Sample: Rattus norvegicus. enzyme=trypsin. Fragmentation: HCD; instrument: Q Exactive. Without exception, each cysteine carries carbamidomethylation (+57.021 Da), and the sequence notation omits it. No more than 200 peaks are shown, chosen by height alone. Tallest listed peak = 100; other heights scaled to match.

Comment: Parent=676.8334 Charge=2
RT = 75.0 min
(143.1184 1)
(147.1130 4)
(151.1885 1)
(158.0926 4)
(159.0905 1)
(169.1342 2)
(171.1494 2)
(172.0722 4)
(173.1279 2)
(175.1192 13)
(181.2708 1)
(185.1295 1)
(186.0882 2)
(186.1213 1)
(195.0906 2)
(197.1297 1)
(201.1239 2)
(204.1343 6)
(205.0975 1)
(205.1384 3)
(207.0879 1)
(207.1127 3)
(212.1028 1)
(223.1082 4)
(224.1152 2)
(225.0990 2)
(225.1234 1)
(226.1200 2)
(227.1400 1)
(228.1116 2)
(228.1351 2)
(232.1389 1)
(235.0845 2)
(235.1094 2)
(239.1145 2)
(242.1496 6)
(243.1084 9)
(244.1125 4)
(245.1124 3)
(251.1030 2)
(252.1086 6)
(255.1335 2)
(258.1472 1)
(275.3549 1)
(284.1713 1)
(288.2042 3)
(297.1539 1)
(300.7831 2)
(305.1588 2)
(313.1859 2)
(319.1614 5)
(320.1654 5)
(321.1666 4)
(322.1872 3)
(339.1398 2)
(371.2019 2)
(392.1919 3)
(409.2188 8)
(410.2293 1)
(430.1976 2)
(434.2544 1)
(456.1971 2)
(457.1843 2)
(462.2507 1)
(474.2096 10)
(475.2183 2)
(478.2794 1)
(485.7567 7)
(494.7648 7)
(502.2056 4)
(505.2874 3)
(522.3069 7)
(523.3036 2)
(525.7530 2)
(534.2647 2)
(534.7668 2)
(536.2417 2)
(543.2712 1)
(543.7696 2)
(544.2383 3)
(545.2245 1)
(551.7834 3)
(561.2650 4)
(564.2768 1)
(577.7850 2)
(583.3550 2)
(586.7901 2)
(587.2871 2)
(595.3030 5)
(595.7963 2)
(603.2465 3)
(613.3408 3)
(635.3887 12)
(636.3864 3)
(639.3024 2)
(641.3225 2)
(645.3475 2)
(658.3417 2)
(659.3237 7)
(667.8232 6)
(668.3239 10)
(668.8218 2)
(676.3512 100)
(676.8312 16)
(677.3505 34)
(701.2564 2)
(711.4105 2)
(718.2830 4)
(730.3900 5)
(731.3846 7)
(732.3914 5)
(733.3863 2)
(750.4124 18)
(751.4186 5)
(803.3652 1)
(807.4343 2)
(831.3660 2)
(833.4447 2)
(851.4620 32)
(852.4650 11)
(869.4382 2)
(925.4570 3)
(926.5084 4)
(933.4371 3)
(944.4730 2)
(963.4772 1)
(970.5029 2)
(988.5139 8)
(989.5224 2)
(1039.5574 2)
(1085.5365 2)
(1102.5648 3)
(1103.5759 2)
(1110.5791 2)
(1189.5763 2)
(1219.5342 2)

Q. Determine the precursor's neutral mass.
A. Result 1351.652 Da; calc: (m/z − 1.00728) × 2.

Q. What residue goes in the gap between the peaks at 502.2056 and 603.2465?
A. Taking the difference yields 101.0409, in agreement with threonine (T), residue mass 101.0477.

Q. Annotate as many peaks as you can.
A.
175.1192	y1 +R
322.1872	y2 +F
409.2188	y3 +S
522.3069	y4 +I
635.3887	y5 +I
750.4124	y6 +D
851.4620	y7 +T
988.5139	y8 +H
494.7648	y8^2
1102.5648	y9 +N
551.7834	y9^2
595.3030	y10^2 +S
251.1030	b2 +YS
502.2056	b4 +NH
603.2465	b5 +T
718.2830	b6 +D
831.3660	b7 +I
158.0926	y1-NH3
305.1588	y2-NH3
392.1919	y3-NH3
833.4447	y7-H2O
970.5029	y8-H2O
485.7567	y8-H2O^2
1085.5365	y9-NH3
543.2712	y9-NH3^2
586.7901	y10-NH3^2
701.2564	b6-NH3
223.1082	a2
474.2096	a4
803.3652	a7
667.8232	precursor-H2O^2
668.3239	precursor-NH3^2
676.8312	precursor^2
173.1279	int. IS-CO
201.1239	int. IS
207.1127	int. SF-CO
224.1152	int. NH-CO
235.1094	int. SF
239.1145	int. HT
252.1086	int. NH
339.1398	int. SNH
587.2871	y10-NH3^2 13C
636.3864	y5 13C
668.8218	precursor-NH3^2 13C
751.4186	y6 13C
852.4650	y7 13C
989.5224	y8 13C
1103.5759	y9 13C

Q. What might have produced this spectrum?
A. YSNHTDIISFR [99%]

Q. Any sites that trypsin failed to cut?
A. No missed sites.

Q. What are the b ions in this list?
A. b2, b4, b5, b6 and b7.

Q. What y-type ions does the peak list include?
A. y1, y2, y3, y4, y5, y6, y7, y8, y9 and y10.

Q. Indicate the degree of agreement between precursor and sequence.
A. The theoretical m/z is 676.8333, which gives an error of +0.1 ppm.